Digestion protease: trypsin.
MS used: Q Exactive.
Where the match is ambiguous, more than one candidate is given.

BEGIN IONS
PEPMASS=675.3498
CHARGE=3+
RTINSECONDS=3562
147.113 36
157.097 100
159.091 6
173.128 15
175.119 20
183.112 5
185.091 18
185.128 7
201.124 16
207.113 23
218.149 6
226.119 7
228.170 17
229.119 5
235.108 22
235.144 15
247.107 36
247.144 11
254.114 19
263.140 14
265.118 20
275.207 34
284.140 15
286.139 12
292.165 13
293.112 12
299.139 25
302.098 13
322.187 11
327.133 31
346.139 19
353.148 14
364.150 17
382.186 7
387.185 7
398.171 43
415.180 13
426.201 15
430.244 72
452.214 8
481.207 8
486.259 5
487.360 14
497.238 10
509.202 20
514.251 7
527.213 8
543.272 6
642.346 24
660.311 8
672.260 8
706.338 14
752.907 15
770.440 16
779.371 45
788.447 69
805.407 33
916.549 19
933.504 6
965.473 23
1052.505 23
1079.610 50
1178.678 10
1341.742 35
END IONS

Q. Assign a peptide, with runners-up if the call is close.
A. GVEYAYYVYKGEDIVKK
Certainty: high
Alternatives: none

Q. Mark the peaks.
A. 147.113 [y1], 157.097 [b2], 275.207 [y2], 286.139 [b3], 302.098 [int GED], 346.139 [int EYA-H2O], 364.150 [int EYA], 398.171 [int YAY], 415.180 [int GEDI], 426.201 [int YYV], 487.360 [y4], 497.238 [int AYYV], 527.213 [int EYAY], 752.907 [y12++], 770.440 [y7-H2O], 788.447 [y7], 916.549 [y8], 1079.610 [y9], 1178.678 [y10], 1341.742 [y11]
Looks chimeric with: LSPSSVGYEPWK (2+, m/z 675.34): 201.124 [b2], 430.244 [y3], 779.371 [y6], 965.473 [y8], 1052.505 [y9]